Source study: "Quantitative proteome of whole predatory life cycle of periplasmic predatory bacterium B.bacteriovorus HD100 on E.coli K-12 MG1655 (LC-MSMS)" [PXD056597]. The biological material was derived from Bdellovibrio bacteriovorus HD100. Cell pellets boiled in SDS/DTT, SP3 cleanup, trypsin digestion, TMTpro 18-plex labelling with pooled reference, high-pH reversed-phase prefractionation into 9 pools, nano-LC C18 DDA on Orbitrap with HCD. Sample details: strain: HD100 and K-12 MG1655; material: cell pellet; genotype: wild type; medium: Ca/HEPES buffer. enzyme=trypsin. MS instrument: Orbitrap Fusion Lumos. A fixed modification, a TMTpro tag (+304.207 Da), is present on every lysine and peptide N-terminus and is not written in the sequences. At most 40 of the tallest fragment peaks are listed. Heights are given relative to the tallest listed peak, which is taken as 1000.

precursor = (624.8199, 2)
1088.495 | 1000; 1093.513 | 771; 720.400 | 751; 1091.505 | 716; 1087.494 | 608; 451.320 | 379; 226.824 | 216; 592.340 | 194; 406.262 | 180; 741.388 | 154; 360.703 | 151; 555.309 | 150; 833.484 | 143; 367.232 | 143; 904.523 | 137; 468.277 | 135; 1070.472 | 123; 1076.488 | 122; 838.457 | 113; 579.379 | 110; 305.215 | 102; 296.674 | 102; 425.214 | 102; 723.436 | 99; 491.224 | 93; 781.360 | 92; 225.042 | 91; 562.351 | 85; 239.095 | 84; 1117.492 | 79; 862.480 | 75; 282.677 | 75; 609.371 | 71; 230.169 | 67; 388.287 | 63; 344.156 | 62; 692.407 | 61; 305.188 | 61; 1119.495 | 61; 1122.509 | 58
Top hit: YSWFGER
ID confidence: fairly high
Other possibilities: -
Monoisotopic mass: 1247.6260 Da
Mass error: -0.6 ppm
Bond coverage: 3 of 6
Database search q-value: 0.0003
Taxon: Bdellovibrio bacteriovorus
Neutral mass: 1247.625 Da
What each peak is:
ion	m/z
intact tag	305.22
y3-17	344.16
b1	468.28
y4-17	491.22
b2	555.31
b3	741.39
y6	781.36
Looks chimeric with: TWQIAMDGSQK, 3+, precursor 625.01. Ions: y1 451.32, y2 579.38, b2 592.34, b3 720.40, y4 723.44, b4 833.48, y5 838.46, b5 904.52